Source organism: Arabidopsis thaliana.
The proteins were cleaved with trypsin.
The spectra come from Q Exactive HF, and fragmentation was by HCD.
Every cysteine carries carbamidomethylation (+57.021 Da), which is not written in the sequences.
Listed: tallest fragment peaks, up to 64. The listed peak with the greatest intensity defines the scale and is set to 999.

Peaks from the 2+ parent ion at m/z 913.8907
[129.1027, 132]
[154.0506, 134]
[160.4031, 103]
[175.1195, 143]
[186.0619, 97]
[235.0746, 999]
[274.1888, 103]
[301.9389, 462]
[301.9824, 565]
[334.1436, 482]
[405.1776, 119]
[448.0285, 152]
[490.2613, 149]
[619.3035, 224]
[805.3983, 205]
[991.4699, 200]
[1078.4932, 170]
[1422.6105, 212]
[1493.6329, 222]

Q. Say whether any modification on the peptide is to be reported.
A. Yes, the peptide carries oxidation on M2.

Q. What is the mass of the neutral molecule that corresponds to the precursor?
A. Neutral mass: 1825.767 Da; formula: (m/z − 1.00728) × 2.

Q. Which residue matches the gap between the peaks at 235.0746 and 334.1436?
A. A residue mass of 99.0684, that of valine (V), matches the observed gap of 99.0690.

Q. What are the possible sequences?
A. SM[+15.9949]VADNDSGESVESEVR
ID confidence: 99%

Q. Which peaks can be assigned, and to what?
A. 235.0746 (b2+), 334.1436 (b3+), 619.3035 (y5+), 1493.6329 (y14+), 1422.6105 (y13+), 805.3983 (y7+), 991.4699 (y9+), 1078.4932 (y10+), 490.2613 (y4+), 175.1195 (y1+), 405.1776 (b4+), 274.1888 (y2+)

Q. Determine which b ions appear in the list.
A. b2, b3 and b4.

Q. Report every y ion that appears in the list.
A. y1, y2, y4, y5, y7, y9, y10, y13 and y14.

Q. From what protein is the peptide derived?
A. Probable prolyl 4-hydroxylase 7 (P4H7, Q8L970), residues 91 to 107; the same sequence is also encoded elsewhere (other genes: 2).

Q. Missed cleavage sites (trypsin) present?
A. It has none.